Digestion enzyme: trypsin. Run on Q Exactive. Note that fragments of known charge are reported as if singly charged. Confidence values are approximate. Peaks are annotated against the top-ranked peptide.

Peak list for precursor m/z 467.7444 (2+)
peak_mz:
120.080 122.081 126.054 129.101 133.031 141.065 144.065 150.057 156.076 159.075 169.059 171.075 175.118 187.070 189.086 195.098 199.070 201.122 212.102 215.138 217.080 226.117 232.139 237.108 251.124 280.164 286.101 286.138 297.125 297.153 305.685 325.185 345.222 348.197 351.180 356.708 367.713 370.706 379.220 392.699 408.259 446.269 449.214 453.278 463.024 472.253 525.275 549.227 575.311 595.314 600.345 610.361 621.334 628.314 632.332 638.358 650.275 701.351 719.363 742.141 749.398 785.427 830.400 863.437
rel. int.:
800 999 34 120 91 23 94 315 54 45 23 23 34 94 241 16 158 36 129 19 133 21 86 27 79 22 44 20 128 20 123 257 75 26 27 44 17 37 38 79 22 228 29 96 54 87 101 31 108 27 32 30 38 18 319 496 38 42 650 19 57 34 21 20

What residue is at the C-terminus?
Methionine, written M.

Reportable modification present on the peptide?
No.

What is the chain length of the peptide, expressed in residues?
The peptide has 8 residues.

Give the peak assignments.
120.080	imm. F
150.057	y(1)+
169.059	b(2)-NH3+
297.125	y(2)+
297.153	b(3)-NH3+
325.185	internal PNL
453.278	internal KPNL
472.253	internal PNLF
525.275	b(5)+
610.361	a(6)+
621.334	b(6)-NH3+
638.358	b(6)+
749.398	y(6)+
785.427	b(7)+
863.437	y(7)+

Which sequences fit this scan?
  ANKPNLFM, probability 99%

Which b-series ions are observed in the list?
b5, b6 and b7.

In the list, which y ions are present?
y1, y2, y6 and y7.

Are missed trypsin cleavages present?
It has none.

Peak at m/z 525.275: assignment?
For m/z 525.275, the assignment is b(5)+: the first 5 residues (ANKPN), charge 1+.